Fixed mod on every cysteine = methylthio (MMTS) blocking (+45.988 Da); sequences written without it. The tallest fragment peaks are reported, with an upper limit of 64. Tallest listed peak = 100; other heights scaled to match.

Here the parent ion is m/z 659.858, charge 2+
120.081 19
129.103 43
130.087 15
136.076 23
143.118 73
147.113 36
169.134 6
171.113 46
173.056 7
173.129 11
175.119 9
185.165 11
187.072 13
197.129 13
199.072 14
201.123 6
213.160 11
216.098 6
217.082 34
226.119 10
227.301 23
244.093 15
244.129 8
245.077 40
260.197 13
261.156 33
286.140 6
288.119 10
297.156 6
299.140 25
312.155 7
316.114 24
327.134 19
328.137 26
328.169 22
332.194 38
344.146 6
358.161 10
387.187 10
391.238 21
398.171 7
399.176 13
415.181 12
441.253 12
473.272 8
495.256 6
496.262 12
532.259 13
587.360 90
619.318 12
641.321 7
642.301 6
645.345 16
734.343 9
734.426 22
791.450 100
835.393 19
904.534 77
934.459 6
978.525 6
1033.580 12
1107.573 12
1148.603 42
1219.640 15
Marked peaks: y1 (147.113) | y2 (260.197) | y3 (391.238) | y5 (587.360) | y6 (734.426) | y7 (791.450) | y8 (904.534) | y9 (1033.580) | y10 (1148.603) | y11 (1219.640) | b2 (171.113) | b3 (286.140) | b4 (415.181) | y1-H2O (129.103) | y1-NH3 (130.087) | a2 (143.118) | a4 (387.187) | int(PV-CO) (169.134) | int(AN[Deamidated]) (187.072) | int(PV) (197.129) | int(N[Deamidated]E-CO) (217.082) | int(N[Deamidated]E) (245.077) | int(AN[Deamidated]E) (316.114) | int(PVM) (328.169) | int(N[Deamidated]EI) (358.161) | int(PVMI) (441.253) | immonium F (120.081)
Best hit: VAN[Deamidated]EIGFPVMIK [almost certain, 99%]
Calculated monoisotopic mass: 1317.7003 Da; Bonds covered: 10 of 11; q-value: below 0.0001; Measured neutral mass: 1317.701 Da

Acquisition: Species: Arabidopsis thaliana. The sample: strain: Col-0; material: seedlings, 7-day-old; extract: streptavidin pull-down of biotinylated proteins, on-bead trypsin digest. Protease for the digest: trypsin. Measured on Orbitrap Exploris 480 (HCD).